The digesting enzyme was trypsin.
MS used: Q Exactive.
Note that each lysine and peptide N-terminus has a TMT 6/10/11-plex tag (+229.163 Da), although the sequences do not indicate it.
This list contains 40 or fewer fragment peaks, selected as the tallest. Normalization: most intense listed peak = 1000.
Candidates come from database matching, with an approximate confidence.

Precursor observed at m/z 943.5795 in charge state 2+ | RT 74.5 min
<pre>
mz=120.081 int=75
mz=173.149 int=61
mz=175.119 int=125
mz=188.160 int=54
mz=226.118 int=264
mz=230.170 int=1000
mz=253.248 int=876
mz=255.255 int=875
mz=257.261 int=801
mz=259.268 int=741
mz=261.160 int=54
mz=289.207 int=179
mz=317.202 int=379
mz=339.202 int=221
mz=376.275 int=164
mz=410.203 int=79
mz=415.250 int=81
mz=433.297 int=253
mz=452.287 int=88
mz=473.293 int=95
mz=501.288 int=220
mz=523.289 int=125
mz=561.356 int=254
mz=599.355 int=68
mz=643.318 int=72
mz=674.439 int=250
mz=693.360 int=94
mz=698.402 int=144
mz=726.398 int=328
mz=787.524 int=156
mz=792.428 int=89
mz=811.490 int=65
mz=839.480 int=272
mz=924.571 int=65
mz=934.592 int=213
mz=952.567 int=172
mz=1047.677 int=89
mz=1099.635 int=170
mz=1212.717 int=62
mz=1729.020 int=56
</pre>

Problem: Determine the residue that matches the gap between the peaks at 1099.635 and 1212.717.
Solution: The two peaks differ by 113.082; this matches leucine or isoleucine (L/I), residue mass 113.084.

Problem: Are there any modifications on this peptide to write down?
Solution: No, none.

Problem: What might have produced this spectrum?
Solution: SPSPQLIFIIQGK
How sure: firm

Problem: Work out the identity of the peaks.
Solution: 120.081 imm. F | 230.170 tag ion | 289.207 a1 | 317.202 b1 | 339.202 int. PQL | 376.275 y1 | 410.203 int. PSPQ | 433.297 y2 | 452.287 int. PQLI | 473.293 a3 | 501.288 b3 | 523.289 int. PSPQL | 561.356 y3 | 599.355 int. PQLIF | 674.439 y4 | 698.402 a5 | 726.398 b5 | 787.524 y5 | 811.490 a6 | 839.480 b6 | 924.571 a7 | 934.592 y6 | 952.567 b7 | 1047.677 y7 | 1099.635 b8 | 1212.717 b9